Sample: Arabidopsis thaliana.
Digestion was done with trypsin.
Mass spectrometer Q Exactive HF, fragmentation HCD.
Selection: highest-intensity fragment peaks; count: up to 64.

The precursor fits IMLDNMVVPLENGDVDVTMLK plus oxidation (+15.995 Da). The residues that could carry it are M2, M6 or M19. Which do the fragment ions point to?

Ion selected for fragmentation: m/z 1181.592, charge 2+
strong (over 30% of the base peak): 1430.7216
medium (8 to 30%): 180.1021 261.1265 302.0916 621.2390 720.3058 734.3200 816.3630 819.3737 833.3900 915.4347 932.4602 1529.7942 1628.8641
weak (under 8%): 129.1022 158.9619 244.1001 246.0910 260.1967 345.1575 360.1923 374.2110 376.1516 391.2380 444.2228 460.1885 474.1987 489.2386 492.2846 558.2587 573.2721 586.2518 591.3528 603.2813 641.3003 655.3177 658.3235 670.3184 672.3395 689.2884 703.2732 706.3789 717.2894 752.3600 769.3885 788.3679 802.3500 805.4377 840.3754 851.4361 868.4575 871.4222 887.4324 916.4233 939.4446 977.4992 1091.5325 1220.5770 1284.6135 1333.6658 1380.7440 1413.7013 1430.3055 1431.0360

What is seen for b2 at 261.1265, b4 at 489.2386 and b5 at 603.2813 fits M2 and does not fit M6. There is a fit between b7 at 833.3900, y13 at 1430.7216 and y14 at 1529.7942 and M2, and none between b7 at 833.3900, y13 at 1430.7216 and y14 at 1529.7942 and M19. The position is M2, as in IM(+15.99)LDNMVVPLENGDVDVTMLK.

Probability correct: 99%
Peak annotations: 129.10 = y1-18, 246.09 = int NM, 260.20 = y2, 261.13 = b2, 345.16 = int NMV, 374.21 = b3, 376.15 = int M(+15.99)LD, 391.24 = y3, 460.19 = int DNMV, 474.20 = int LDNM, 489.24 = b4, 492.28 = y4, 586.25 = b5-17, 591.35 = y5, 603.28 = b5, 670.32 = b6-64, 706.38 = y6, 717.29 = b6-17, 734.32 = b6, 769.39 = b7-64, 816.36 = b7-17, 833.39 = b7, 868.46 = b8-64, 915.43 = b8-17, 932.46 = b8, 977.50 = y9, 1091.53 = y10, 1220.58 = y11, 1333.67 = y12, 1413.70 = y13-17, 1430.72 = y13, 1529.79 = y14, 1628.86 = y15